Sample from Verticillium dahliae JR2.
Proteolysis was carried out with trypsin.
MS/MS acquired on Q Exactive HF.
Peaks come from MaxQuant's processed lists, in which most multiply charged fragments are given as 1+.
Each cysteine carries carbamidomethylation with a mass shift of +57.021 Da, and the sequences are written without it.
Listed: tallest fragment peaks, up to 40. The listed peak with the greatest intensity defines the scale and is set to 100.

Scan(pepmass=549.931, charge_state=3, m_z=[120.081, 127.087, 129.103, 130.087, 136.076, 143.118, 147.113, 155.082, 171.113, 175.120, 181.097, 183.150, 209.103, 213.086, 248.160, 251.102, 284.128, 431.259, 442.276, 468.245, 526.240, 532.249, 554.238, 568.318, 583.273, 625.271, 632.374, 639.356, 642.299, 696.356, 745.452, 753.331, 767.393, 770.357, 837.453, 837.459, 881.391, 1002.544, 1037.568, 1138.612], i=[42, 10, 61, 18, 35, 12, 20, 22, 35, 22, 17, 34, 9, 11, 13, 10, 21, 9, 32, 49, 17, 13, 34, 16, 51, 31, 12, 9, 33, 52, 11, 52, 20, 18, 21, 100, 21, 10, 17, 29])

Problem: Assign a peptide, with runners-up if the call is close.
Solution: (pyro)-QGTFHAQQAIDYGTK, 0.99

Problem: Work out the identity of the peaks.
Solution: y1-18 (129.10), y6 (696.36), b7 (753.33), y5 (583.27), y4 (468.25), F immonium (120.08), Y immonium (136.08), b5 (554.24), b6 (625.27), b8 (881.39), y7 (767.39), y1 (147.11), y1-17 (130.09), a5 (526.24), y2 (248.16), HA internal (209.10)